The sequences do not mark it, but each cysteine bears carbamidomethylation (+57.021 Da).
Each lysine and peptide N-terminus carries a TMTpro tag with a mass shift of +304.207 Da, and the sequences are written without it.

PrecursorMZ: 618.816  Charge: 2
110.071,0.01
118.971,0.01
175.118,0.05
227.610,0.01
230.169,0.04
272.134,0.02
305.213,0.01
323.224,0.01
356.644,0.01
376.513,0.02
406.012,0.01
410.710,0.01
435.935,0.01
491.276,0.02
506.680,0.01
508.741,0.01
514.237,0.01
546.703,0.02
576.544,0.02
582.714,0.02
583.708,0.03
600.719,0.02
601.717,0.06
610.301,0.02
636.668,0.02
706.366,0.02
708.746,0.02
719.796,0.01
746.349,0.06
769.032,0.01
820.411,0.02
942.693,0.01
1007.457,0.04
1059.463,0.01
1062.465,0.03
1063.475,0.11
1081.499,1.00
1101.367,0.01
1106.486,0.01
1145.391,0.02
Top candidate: GEGASNQNR
P(correct): 90%
Modified residues: only the fixed ones
Matched intensity: 13%
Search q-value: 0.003
Taxon: Mus musculus
Observed mass: 1235.617 Da
Residues the ladder does not order: G1-E2, G3-S5, Q7-N8
Matched peaks: y_1 (175.118); y_7 (746.349); b_2 (491.276); b_5 (706.366); b_6 (820.411); y_2-NH3 (272.134); y_4-NH3 (514.237); parent-NH3++ (610.301); cleaved tag (305.213)

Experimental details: This one is from Mus musculus. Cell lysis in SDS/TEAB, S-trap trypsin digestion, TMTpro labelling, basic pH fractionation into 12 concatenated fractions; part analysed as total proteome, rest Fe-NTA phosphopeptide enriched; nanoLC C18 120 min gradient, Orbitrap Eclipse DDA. Sample conditions: material: chondrocytes; extract: total protein (unenriched); fraction: 11. Enzyme: trypsin.